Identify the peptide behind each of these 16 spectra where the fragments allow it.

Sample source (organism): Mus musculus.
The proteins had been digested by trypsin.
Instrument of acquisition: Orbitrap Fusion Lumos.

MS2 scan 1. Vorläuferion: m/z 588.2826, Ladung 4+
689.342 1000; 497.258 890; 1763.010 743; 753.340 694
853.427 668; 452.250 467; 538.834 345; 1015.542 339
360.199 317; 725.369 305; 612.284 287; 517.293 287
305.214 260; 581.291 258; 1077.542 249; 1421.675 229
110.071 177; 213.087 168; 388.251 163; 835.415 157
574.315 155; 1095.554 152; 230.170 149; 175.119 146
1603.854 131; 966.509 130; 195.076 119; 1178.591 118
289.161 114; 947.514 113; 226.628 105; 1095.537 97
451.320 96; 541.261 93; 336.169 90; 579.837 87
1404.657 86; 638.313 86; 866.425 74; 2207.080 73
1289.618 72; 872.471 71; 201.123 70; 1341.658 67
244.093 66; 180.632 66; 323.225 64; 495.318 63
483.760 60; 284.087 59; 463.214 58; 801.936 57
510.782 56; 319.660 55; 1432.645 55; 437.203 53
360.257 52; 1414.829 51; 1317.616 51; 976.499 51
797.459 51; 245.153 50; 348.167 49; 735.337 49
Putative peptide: [TMTpro]-M[Oxidation]EGDLNEMEIQLNHSNR
How sure: 0.85
PTMs: a TMTpro tag on the N-terminus and oxidation on M1
Formula: C89[13C]7H157N27[15N]2O35S2
Mass error: -0.0 ppm
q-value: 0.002
Measured neutral mass: 2349.101 Da
Peaks accounted for: imm(H) 110.071; y1 175.119; y2 289.161; whole tag 305.214; b1 452.250; b2-CH4SO 517.293; b3-CH4SO 574.315; b2 581.291; b3 638.313; b4-CH4SO 689.342; b4-H2O 735.337; b4 753.340; b5 866.425

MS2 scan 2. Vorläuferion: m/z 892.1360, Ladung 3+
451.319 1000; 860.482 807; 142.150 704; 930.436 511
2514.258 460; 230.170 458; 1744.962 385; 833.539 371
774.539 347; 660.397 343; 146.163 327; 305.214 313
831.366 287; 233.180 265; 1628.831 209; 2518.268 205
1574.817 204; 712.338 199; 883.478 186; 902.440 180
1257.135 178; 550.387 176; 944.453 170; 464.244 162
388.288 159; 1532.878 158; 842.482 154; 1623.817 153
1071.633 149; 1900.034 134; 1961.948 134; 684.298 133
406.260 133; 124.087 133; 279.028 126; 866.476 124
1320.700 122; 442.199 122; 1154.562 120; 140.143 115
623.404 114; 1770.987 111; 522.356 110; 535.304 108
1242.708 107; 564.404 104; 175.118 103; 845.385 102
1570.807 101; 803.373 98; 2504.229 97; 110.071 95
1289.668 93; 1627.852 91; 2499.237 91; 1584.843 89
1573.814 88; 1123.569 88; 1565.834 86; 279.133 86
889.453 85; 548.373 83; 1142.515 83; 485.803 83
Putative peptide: unknown
Measured neutral mass: 2673.386 Da

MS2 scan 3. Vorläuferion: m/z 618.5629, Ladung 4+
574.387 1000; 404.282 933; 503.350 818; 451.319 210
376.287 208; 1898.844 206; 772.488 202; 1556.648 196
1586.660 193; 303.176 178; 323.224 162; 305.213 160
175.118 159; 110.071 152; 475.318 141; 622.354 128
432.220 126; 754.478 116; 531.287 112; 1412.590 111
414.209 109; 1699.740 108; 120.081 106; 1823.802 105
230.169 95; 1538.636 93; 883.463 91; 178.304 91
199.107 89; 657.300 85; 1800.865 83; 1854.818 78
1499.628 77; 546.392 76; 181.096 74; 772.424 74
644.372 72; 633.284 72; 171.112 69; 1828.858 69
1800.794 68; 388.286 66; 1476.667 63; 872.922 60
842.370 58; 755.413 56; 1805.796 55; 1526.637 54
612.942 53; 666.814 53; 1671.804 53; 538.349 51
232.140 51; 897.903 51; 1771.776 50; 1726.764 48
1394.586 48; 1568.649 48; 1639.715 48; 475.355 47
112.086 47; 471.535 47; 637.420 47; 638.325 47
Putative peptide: [TMTpro]-VVAPTISSPVC[Methylthio]QEQLVEAGR, carrying a calcium ion in place of two protons (+37.947 Da) at an undetermined site
How sure: 0.40
Measured neutral mass: 2470.222 Da
Peaks accounted for: imm(R-NH3) 112.086; int. VA 171.112; y1 175.118; int. PT-H2O 181.096; int. PT 199.107; y2 232.140; y3 303.176; whole tag 305.213; a1 376.287; b1 404.282; y4-H2O 414.209; y4 432.220; a2 475.355; b2 503.350; y5 531.287; a3 546.392; b3 574.387; y6 644.372; b5-H2O 754.478; y7 772.424; b5 772.488; y12-H2O 1394.586; y12 1412.590; y13 1499.628; y14-H2O 1568.649; y14 1586.660; y15 1699.740; y16 1800.794

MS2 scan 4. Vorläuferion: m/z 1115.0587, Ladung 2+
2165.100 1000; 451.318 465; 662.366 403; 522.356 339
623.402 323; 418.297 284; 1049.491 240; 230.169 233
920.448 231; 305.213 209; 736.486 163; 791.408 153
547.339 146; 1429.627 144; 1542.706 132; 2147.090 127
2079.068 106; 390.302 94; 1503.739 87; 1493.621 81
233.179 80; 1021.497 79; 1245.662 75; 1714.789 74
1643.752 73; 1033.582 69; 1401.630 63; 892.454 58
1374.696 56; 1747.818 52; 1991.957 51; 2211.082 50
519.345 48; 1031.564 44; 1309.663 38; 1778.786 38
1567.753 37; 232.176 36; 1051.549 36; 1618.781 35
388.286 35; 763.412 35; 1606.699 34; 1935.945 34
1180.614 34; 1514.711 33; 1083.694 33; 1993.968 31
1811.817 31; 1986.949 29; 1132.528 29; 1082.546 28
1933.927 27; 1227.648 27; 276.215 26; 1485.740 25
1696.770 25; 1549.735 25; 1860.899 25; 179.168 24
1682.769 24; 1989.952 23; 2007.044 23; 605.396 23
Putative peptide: [TMTpro]-LEDEEEM[Oxidation]N[Ammonia-loss]AELTAK[TMTpro]
How sure: 0.70
Measured neutral mass: 2228.103 Da
Peaks accounted for: whole tag 305.213; a1 390.302; b1 418.297; y1 451.318; a2 519.345; y2 522.356; b2 547.339; y3-H2O 605.396; y3 623.402; b3 662.366; y4 736.486; a4 763.412; b4 791.408; a5 892.454; b5 920.448; a6 1021.497; y7 1033.582; b6 1049.491; b7-CH4SO 1132.528; y8 1180.614; y9-CH4SO 1245.662; y9 1309.663; y10-CH4SO 1374.696; b10-CH4SO 1429.627; b10 1493.621; y11-CH4SO 1503.739; b11-CH4SO 1542.706; y11-H2O 1549.735; y11 1567.753; b11 1606.699; y12-CH4SO 1618.781; b12-CH4SO 1643.752; y12 1682.769; b13-CH4SO 1714.789; y13-CH4SO 1747.818; b13 1778.786; y13 1811.817

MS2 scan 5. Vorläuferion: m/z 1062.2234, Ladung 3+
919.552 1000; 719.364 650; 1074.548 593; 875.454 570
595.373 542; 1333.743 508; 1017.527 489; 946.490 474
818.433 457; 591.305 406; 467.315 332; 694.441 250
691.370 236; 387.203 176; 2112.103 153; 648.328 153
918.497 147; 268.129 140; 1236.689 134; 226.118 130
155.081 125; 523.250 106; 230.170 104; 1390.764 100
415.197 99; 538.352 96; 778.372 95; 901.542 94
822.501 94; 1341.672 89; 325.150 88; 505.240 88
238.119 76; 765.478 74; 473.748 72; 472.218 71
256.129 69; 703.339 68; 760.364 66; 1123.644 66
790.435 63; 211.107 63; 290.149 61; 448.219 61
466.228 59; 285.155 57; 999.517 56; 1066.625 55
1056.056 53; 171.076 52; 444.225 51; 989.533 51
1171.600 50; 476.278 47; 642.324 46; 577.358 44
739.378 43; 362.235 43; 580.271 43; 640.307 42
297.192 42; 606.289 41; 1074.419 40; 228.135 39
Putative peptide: no peptide assigned
Measured neutral mass: 3183.648 Da

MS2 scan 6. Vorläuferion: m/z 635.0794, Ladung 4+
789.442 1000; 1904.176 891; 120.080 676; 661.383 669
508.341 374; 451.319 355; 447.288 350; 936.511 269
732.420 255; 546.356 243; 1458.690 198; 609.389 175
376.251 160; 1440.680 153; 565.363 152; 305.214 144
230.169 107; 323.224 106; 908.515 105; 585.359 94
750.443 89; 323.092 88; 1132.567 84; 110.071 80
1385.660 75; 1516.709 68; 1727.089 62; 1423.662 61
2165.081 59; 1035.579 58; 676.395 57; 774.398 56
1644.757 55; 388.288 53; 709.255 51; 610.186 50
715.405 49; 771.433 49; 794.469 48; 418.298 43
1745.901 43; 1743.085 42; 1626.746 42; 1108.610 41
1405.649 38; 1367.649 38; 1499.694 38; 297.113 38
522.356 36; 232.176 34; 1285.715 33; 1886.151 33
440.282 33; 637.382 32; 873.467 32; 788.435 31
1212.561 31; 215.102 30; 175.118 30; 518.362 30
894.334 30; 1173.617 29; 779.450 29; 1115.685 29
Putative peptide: [TMTpro]-AAVDAGFVPNDMQVGQTGK[TMTpro], carrying an aluminium ion in place of three protons (+23.958 Da) at an undetermined site
How sure: 0.90
Measured neutral mass: 2536.288 Da
Peaks accounted for: imm(F) 120.080; int. VD 215.102; whole tag 305.214; b1 376.251; b2 447.288; y1 451.319; y2 508.341; a3 518.362; b3 546.356; y3 609.389; int. PND[Cation:Al]MQ 610.186; b4 661.383; int. PND[Cation:Al]MQV 709.255; b5 732.420; b6-H2O 771.433; b6 789.442; y5 794.469; a7 908.515; b7 936.511; b8 1035.579; b11-H2O 1367.649; b11 1385.660; b12 1516.709; b13-H2O 1626.746; b13 1644.757

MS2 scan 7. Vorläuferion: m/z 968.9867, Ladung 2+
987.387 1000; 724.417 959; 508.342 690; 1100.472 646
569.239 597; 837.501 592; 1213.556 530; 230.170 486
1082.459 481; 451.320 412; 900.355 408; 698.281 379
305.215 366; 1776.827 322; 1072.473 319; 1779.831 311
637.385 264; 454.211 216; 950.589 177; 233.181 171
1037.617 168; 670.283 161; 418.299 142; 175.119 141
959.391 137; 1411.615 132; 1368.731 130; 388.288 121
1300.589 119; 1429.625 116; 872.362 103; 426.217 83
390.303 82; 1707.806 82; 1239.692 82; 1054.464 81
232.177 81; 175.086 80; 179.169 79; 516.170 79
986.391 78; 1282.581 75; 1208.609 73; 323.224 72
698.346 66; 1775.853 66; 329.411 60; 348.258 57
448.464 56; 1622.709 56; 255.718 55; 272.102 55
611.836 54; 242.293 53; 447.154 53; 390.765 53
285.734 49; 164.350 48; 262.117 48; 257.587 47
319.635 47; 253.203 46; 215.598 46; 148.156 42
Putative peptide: [+304.2071]-C[+45.9877]DEW[+15.9949]SIISEGK[+304.2071]
How sure: 0.40
Measured neutral mass: 1935.959 Da
Peaks accounted for: whole tag 305.215; a1 426.217; int. DEW[+15.9949] 447.154; y1 451.320; b1 454.211; y2 508.342; b2 569.239; y8-NH3²⁺ 611.836; y3 637.385; a3 670.283; b3 698.281; y4 724.417; y5 837.501; a4 872.362; b4 900.355; y6 950.589; a5 959.391; b5 987.387; y7 1037.617; a6 1072.473; b6-H2O 1082.459; b6 1100.472; b7 1213.556; y8 1239.692; b8-H2O 1282.581; b8 1300.589; y9 1368.731; b9-H2O 1411.615; b9 1429.625

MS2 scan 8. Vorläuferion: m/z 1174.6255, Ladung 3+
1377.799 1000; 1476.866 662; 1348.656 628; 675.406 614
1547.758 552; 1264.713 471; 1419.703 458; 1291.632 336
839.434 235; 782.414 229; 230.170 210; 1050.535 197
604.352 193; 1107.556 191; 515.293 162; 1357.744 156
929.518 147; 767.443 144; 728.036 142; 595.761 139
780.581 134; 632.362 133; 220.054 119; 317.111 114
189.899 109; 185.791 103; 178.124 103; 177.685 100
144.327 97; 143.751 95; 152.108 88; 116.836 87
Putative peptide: [TMTpro]-GP[Oxidation]K[TMTpro]GENGIVGPTGSVGAAGPSGPNGPP[Oxidation]GPVGSR
How sure: 0.35
Measured neutral mass: 3520.855 Da
Peaks accounted for: y5 515.293; b6²⁺ 604.352; b10²⁺ 767.443; y8 782.414; y9 839.434; b14-H2O²⁺ 929.518; y11 1050.535; y12 1107.556; b7 1264.713; y14 1291.632; y15 1348.656; b8 1377.799; y16 1419.703; b9 1476.866; y18 1547.758

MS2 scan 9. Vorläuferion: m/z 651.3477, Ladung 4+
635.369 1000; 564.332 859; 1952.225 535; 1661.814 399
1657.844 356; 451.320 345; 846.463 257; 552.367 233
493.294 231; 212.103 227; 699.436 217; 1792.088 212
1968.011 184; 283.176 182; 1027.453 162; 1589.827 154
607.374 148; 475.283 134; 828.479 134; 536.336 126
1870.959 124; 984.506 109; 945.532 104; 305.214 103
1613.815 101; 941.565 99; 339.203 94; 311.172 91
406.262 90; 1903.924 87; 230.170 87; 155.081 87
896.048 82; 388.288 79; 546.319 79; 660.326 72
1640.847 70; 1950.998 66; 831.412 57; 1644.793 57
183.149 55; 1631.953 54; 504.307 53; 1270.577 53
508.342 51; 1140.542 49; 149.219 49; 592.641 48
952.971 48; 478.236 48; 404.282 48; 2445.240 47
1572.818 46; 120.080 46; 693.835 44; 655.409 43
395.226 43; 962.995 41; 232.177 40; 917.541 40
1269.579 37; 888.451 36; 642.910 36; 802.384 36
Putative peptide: [TMTpro]-TSAAPGGVPLQPQDLEFTK[TMTpro], carrying a calcium ion in place of two protons (+37.947 Da) at an undetermined site
How sure: 0.90
Measured neutral mass: 2601.362 Da
Peaks accounted for: imm(F) 120.080; int. PG 155.081; int. PGG 212.103; whole tag 305.214; int. PGGV 311.172; int. PLQ 339.203; b1 406.262; y1 451.320; b2-H2O 475.283; b2 493.294; a3 536.336; b3-H2O 546.319; y2 552.367; b3 564.332; a4 607.374; b4 635.369; y8²⁺ 660.326; y3 699.436; y4 828.479; b7 846.463; a8 917.541; y5 941.565; b8 945.532; y15²⁺ 984.506; b14-NH3 1644.793; y11 1657.844; b14 1661.814; y14 1870.959; b16 1903.924; y15-NH3 1950.998; y15 1968.011

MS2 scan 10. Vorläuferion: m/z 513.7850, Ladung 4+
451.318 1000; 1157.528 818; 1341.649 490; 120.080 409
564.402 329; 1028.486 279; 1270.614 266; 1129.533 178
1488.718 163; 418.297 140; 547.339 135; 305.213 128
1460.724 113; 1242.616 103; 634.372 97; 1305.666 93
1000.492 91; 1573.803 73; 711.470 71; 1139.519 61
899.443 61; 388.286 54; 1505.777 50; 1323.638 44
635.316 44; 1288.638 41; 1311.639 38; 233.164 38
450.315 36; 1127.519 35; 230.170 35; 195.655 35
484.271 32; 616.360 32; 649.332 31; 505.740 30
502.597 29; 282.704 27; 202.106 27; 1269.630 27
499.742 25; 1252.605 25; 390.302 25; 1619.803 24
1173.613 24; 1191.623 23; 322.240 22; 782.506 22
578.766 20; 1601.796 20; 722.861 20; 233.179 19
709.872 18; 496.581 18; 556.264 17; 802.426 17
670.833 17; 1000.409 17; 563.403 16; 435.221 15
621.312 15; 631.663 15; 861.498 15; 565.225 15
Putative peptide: [TMTpro]-IESLNEEIAFLK[TMTpro] plus a calcium ion in place of two protons (+37.947 Da), site not determined
How sure: 0.90
Measured neutral mass: 2051.111 Da
Peaks accounted for: imm(F) 120.080; y2²⁺ 282.704; whole tag 305.213; a1 390.302; b1 418.297; y1 451.318; b2 547.339; y2 564.402; b3-H2O 616.360; b3 634.372; y9²⁺ 709.872; y3 711.470; y4 782.506; b5 861.498; a6 1000.492; b6 1028.486; a7 1129.533; b7-H2O 1139.519; b7 1157.528; y7-H2O 1173.613; y7 1191.623; a8 1242.616; b8-H2O 1252.605; b8 1270.614; y8-NH3 1288.638; y8 1305.666; b9-H2O 1323.638; b9 1341.649; a10 1460.724; b10 1488.718; y10 1505.777; a11 1573.803; b11 1601.796

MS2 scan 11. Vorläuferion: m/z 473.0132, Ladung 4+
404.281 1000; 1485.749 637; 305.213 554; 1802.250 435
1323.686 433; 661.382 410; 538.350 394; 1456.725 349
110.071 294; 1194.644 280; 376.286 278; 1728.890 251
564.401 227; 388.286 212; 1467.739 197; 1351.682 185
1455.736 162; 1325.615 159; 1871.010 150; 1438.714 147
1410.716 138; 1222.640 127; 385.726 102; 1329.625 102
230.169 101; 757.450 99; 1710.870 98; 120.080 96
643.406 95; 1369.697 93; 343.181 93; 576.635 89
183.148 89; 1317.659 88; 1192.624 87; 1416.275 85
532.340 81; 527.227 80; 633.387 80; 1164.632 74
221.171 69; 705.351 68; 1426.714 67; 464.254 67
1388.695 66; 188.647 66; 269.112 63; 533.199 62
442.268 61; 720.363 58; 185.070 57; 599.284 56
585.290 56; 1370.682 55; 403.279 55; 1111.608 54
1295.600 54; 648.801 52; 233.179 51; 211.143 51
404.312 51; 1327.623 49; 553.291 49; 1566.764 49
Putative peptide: [TMTpro]-VPAANVLSQESK[TMTpro] + a calcium ion in place of two protons (+37.947 Da) (site open)
How sure: 0.90
Measured neutral mass: 1888.024 Da
Peaks accounted for: whole tag 305.213; a1 376.286; b1 404.281; y2 538.350; b4 643.406; b5 757.450; y9 1317.659; a10 1323.686; b10 1351.682; y10-H2O 1370.682; y10 1388.695; a11 1410.716; b11 1438.714; y11-H2O 1467.739; y11 1485.749

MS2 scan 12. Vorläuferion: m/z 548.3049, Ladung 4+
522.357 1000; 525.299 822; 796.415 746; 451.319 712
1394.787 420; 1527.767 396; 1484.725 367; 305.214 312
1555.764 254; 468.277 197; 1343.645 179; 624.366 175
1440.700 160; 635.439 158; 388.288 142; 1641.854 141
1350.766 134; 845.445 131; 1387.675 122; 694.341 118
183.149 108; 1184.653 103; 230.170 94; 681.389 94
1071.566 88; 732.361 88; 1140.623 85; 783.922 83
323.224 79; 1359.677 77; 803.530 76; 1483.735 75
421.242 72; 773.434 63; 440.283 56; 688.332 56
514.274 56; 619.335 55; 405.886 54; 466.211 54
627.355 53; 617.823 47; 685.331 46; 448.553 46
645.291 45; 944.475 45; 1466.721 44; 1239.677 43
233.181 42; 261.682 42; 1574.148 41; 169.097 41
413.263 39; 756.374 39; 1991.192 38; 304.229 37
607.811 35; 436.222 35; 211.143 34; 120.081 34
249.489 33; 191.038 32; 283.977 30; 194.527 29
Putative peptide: [TMTpro]-YGVGDPILTEPAIAK[TMTpro] with a calcium ion in place of two protons (+37.947 Da) (unlocalised)
How sure: 0.90
Measured neutral mass: 2189.190 Da
Peaks accounted for: int. PA 169.097; int. PI-CO 183.149; int. PI 211.143; y2²⁺ 261.682; whole tag 305.214; a1 440.283; y1 451.319; b1 468.277; y2 522.357; b2 525.299; b3 624.366; y3 635.439; b4 681.389; y12²⁺ 783.922; b5 796.415; y5 803.530; y7 1071.566; y8 1184.653; a10 1359.677; b10 1387.675; y10 1394.787; b11-H2O 1466.721; b11 1484.725; a12 1527.767; b12 1555.764

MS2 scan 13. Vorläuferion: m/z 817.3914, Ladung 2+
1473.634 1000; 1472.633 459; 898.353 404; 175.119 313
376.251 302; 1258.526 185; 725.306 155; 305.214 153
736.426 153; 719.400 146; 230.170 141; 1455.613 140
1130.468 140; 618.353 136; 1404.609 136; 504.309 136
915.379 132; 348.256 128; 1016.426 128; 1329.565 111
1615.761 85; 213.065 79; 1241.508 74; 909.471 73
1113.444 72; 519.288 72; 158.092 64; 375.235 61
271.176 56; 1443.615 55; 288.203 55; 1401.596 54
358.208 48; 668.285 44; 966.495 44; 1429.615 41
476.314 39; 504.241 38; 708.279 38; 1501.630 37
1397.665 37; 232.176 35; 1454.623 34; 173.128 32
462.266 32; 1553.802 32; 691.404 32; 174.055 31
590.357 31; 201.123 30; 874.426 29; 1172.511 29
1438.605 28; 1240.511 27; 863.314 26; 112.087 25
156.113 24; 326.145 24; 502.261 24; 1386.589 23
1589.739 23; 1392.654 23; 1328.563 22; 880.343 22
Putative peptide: [+304.2071]-AQNTW[+3.9949]GC[+45.9877]GSSLR
How sure: 0.40
Measured neutral mass: 1632.768 Da
Peaks accounted for: imm(R-NH3) 112.087; y1-NH3 158.092; int. SL-CO 173.128; y1 175.119; int. SL 201.123; y2-NH3 271.176; y2 288.203; whole tag 305.214; a1 348.256; y3-NH3 358.208; y3 375.235; b1 376.251; y4 462.266; a2 476.314; y5-NH3 502.261; b2 504.309; y5 519.288; a3 590.357; b3 618.353; y6 668.285; a4 691.404; y7-NH3 708.279; b4 719.400; y7 725.306; y8-NH3 898.353; b5 909.471; y8 915.379; b6 966.495; y9 1016.426; y10-NH3 1113.444; y10 1130.468; b8 1172.511; y11-H2O 1240.511; y11-NH3 1241.508; y11 1258.526; b10-H2O 1328.563

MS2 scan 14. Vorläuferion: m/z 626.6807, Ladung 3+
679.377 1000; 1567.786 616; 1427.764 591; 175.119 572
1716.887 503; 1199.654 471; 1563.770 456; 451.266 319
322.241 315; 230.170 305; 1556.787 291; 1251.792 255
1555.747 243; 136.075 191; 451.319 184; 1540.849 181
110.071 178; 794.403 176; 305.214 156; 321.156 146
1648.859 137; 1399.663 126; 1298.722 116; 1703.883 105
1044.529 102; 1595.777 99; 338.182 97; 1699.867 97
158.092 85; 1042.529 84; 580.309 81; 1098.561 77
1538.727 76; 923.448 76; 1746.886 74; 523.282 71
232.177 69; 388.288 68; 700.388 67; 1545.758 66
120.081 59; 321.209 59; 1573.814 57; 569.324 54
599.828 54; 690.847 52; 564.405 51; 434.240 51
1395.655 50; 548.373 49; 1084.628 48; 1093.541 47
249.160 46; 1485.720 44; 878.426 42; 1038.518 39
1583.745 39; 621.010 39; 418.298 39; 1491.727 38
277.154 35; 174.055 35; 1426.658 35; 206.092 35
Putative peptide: [TMTpro]-W[Dioxidation]K[TMTpro]EDVELYR
How sure: 0.90
PTMs: a TMTpro tag on the N-terminus, dioxidation on W1 and a TMTpro tag on K2
Formula: C73[13C]14H134N16[15N]4O25
Mass error: +1.2 ppm
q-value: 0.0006
Measured neutral mass: 1877.020 Da
Peaks accounted for: imm(Y) 136.075; y1-NH3 158.092; y1 175.119; int. LY-CO 249.160; int. LY 277.154; whole tag 305.214; y2-NH3 321.156; y2 338.182; y3-NH3 434.240; y3 451.266; b1 523.282; y4 580.309; y5 679.377; y6 794.403; y7 923.448; b3 1084.628; b4 1199.654; b5 1298.722; b6 1427.764; b7 1540.849

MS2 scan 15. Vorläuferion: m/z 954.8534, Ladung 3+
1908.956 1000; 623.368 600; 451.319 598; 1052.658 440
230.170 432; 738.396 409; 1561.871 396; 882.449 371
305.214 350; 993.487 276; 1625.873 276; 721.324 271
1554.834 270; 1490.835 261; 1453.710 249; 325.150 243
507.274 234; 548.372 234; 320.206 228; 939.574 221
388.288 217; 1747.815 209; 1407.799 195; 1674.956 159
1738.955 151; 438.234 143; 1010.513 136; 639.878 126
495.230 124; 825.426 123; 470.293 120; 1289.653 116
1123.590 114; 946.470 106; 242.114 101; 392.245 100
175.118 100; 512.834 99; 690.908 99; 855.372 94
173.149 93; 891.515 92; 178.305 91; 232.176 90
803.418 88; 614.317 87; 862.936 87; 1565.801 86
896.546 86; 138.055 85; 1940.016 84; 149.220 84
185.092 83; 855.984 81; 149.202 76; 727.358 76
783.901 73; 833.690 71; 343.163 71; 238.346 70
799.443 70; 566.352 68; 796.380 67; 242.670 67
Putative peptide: [TMTpro]-SDK[TMTpro]LPEEM[Oxidation]ALLQGSN[Deamidated]GDK[TMTpro] with an M+1 precursor
How sure: 0.90
PTMs: a TMTpro tag on the N-terminus, a TMTpro tag on K3, oxidation on M8, deamidation on N15 and a TMTpro tag on K18
Formula: C104[13C]21H208N24[15N]6O42S
Measured neutral mass: 2861.538 Da (M+1 peak)
Peaks accounted for: whole tag 305.214; b1 392.245; y1 451.319; b3²⁺ 470.293; b2 507.274; y2 566.352; y3 623.368; b6²⁺ 639.878; y4 738.396; y5 825.426; y6 882.449; b3 939.574; y7-NH3 993.487; y7 1010.513; b4 1052.658; y8 1123.590; b7 1407.799; b8-CH4SO 1490.835; b8 1554.834; b9-CH4SO 1561.871; b9 1625.873; b10-CH4SO 1674.956; b10 1738.955

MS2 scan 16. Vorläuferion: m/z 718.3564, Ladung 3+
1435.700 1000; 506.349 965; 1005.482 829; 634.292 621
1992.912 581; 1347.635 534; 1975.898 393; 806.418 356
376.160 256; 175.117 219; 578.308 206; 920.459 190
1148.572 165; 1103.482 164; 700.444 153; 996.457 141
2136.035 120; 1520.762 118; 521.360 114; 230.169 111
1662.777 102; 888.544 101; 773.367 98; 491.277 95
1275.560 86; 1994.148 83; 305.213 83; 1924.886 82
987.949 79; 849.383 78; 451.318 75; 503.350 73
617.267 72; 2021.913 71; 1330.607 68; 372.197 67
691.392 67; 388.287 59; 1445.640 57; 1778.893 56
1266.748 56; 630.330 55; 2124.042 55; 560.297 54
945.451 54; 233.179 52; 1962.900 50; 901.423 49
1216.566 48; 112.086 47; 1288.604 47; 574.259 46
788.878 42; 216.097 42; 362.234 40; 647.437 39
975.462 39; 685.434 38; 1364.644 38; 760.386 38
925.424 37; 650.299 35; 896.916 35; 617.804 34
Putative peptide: [TMTpro]-GESLDNLDSQRPGSW[Dioxidation]R
How sure: 0.90
PTMs: a TMTpro tag on the N-terminus and dioxidation on W15
Formula: C83[13C]7H142N26[15N]2O33
Mass error: +0.2 ppm
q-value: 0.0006
Measured neutral mass: 2152.047 Da
Peaks accounted for: imm(R-NH3) 112.086; y1 175.117; int. SQ 216.097; whole tag 305.213; b1 362.234; int. SQR 372.197; y2-NH3 376.160; b2 491.277; b3-H2O 560.297; b3 578.308; y5-NH3 617.267; y5 634.292; b4 691.392; b11²⁺ 760.386; y6-NH3 773.367; b5 806.418; y7-NH3 901.423; b6 920.459; y8 1005.482; y9-NH3 1103.482; b8 1148.572; y10-NH3 1216.566; y11-NH3 1330.607; y11 1347.635; y12-NH3 1445.640; y14 1662.777